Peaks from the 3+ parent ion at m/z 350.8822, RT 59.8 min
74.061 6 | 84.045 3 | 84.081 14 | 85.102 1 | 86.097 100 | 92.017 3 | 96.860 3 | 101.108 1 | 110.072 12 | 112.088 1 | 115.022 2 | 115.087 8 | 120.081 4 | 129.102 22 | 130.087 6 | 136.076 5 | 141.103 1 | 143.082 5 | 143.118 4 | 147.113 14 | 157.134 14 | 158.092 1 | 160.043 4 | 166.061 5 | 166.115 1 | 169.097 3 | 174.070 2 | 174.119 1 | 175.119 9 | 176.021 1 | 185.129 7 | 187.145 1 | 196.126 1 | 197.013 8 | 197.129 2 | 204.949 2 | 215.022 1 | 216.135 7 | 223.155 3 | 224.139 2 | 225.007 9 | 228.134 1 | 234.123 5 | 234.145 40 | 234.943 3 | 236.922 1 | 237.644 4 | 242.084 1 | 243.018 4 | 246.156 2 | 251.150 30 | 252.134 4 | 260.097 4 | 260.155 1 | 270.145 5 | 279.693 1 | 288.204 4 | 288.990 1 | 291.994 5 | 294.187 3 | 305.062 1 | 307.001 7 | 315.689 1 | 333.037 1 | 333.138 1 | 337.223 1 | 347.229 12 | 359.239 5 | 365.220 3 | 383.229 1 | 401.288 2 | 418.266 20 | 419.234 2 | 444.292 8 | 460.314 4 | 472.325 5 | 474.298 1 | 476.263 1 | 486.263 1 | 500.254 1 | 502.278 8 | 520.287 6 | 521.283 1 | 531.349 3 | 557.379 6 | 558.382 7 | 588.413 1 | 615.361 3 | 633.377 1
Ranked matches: {"LHPATLAISK": 0.99}
Molecular formula: C48H83N13O13
Calculated monoisotopic mass: 1049.6233 Da
Organism: Pseudomonas aeruginosa
Order not shown by the fragments: L1-H2, P3-T5
Ion assignments: {"86.097": "imm L/I", "234.145": "y2", "251.150": "b2", "129.102": "y1-H2O", "418.266": "y4", "147.113": "y1", "157.134": "internal LA-CO", "84.081": "imm K-NH3", "347.229": "y3", "110.072": "imm H", "502.278": "b5-H2O", "216.135": "y2-H2O", "185.129": "internal LA", "74.061": "y1 2+", "520.287": "b5", "130.087": "y1-NH3", "270.145": "internal PAT", "252.134": "internal PAT-H2O", "223.155": "a2", "615.361": "b6-H2O", "531.349": "y5", "169.097": "internal PA", "141.103": "internal PA-CO", "383.229": "internal PATL", "633.377": "b6", "101.108": "imm K", "174.119": "y3 2+"}

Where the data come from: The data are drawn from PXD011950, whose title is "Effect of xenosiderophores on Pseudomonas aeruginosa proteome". The sample was prepared from Pseudomonas aeruginosa PAO1. Cells lysed by sonication; protein precipitated with ammonium acetate in methanol, reduced, alkylated and digested with trypsin; nanoLC-MS/MS on an EASY-nLC 1000 with a Q Exactive Plus, label-free shotgun proteomics. The sample: strain: PAO1; material: cell lysate; medium: iron-starvation medium. The proteins had been digested by trypsin.